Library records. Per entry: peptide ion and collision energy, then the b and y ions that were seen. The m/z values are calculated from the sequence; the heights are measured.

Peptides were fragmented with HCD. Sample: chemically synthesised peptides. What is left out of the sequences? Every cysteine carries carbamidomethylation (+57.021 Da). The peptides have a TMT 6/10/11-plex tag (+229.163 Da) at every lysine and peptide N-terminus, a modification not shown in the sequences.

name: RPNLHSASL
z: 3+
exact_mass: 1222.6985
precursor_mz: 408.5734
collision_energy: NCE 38
peak_mz: [110.07, 132.10, 219.13, 299.19, 355.73, 386.27, 424.26, 467.77, 503.29, 546.81, 597.37, 710.45]
rel_int: [37, 26, 20, 8, 18, 3, 100, 40, 11, 3, 4, 9]
ion: ["imm. H", "y1+", "y2+", "b3++", "b4++", "b1+", "b5++", "b6++", "b7++", "b8++", "b3+", "b4+"]

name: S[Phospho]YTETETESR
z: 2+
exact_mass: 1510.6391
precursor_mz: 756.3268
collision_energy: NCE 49
peak_mz: [175.12, 262.15, 391.19, 397.17, 492.24, 621.28, 722.33, 851.37, 952.42]
rel_int: [76, 100, 4, 14, 24, 6, 10, 4, 3]
ion: ["y1+", "y2+", "y3+", "b1+", "y4+", "y5+", "y6+", "y7+", "y8+"]

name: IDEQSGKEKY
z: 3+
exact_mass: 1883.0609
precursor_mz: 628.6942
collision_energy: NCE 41
peak_mz: [182.08, 343.25, 458.28, 539.34, 541.83, 585.35, 587.32, 608.85, 649.38, 668.38, 673.37, 713.90, 715.38, 771.41, 802.41, 859.44, 1082.66, 1169.69]
rel_int: [4, 32, 100, 41, 6, 14, 37, 8, 12, 27, 14, 22, 31, 30, 18, 11, 7, 10]
ion: ["y1+", "b1+", "b2+", "y2+", "y5++", "y6++", "b3+", "b7++", "y7++", "y3+", "b8++", "y8++", "b4+", "y9++", "b5+", "b6+", "y5+", "y6+"]

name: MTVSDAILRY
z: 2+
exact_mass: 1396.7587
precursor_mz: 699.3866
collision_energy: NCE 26
peak_mz: [182.08, 338.18, 361.21, 462.26, 561.33, 608.85, 635.39, 763.39, 834.42, 837.45, 936.51, 947.51, 1037.56, 1060.59]
rel_int: [2, 3, 13, 9, 7, 47, 90, 100, 21, 11, 9, 28, 28, 11]
ion: ["y1+", "y2+", "b1+", "b2+", "b3+", "b9++", "y5+", "b5+", "b6+", "y7+", "y8+", "b7+", "y9+", "b8+"]

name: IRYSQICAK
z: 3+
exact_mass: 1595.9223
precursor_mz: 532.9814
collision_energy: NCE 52
peak_mz: [250.18, 331.71, 343.25, 375.23, 376.28, 439.26, 447.31, 495.80, 499.36, 575.82, 607.34, 662.42, 720.43, 749.45, 877.51, 990.59]
rel_int: [38, 7, 71, 12, 100, 31, 71, 4, 16, 3, 60, 3, 10, 32, 16, 3]
ion: ["b2++", "b3++", "b1+", "b4++", "y1+", "b5++", "y2+", "b6++", "b2+", "b7++", "y3+", "b3+", "y4+", "b4+", "b5+", "b6+"]

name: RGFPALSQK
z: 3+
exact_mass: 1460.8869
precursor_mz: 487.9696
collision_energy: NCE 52
peak_mz: [193.64, 222.15, 295.68, 296.19, 344.21, 352.73, 376.28, 379.73, 386.27, 436.27, 436.77, 443.29, 504.33, 590.36, 591.37, 687.41, 704.45, 758.45, 775.49, 871.54, 958.57]
rel_int: [53, 68, 39, 11, 89, 1, 100, 27, 34, 3, 2, 22, 20, 22, 42, 15, 5, 13, 2, 1, 1]
ion: ["b1++", "b2++", "b3++", "y3++", "b4++", "y4++", "y1+", "b5++", "b1+", "b6++", "y6++", "b2+", "y2+", "b3+", "y3+", "b4+", "y4+", "b5+", "y5+", "b6+", "b7+"]

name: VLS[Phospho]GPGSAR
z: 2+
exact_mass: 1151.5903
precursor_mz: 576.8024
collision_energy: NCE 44
peak_mz: [175.12, 246.16, 329.24, 333.19, 390.21, 442.32, 487.26, 544.28]
rel_int: [100, 11, 66, 7, 4, 22, 15, 25]
ion: ["y1+", "y2+", "b1+", "y3+", "y4+", "b2+", "y5+", "y6+"]